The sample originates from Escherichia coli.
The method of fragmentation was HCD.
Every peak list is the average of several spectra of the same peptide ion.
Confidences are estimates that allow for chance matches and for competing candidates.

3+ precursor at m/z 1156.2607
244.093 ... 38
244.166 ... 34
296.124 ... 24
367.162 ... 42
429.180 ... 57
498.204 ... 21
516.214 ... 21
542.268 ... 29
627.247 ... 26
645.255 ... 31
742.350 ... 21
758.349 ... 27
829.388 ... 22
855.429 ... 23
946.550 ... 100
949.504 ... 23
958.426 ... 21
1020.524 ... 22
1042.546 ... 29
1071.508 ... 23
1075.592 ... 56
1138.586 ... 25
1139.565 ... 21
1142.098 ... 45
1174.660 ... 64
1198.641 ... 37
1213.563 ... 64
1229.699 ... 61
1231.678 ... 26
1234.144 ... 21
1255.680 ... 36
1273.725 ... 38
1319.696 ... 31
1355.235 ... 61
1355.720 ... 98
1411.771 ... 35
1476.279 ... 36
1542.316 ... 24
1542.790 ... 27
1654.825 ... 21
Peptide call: ESPAMEIAELIAQWHSGETLVVEPNIHQLPK (0.90)
Modified residues: none
Molecular formula: C155H244N40O48S
Calculated monoisotopic mass: 3465.7602 Da
Intensity explained: 71%
Cleavages seen: 14 of 30
From protein: UDP-N-acetyl-D-mannosamine dehydrogenase (wecC, P27829)
Location: 339-369
Peak assignments: y2 = 244.166; b3-18 = 296.124; b4-18 = 367.162; int. PAME = 429.180; b5-18 = 498.204; b5 = 516.214; int. PAMEI = 542.268; b6-18 = 627.247; b6 = 645.255; b7 = 758.349; b8 = 829.388; y8 = 946.550; y17^2 = 949.504; b9 = 958.426; y18^2 = 1042.546; b10 = 1071.508; y9 = 1075.592; y20^2 = 1142.098; y10 = 1174.660; y21^2 = 1198.641; y11 = 1273.725; y23^2 = 1319.696; y24^2 = 1355.235; y24^2 isotope = 1355.720; y25^2 = 1411.771; y26^2 = 1476.279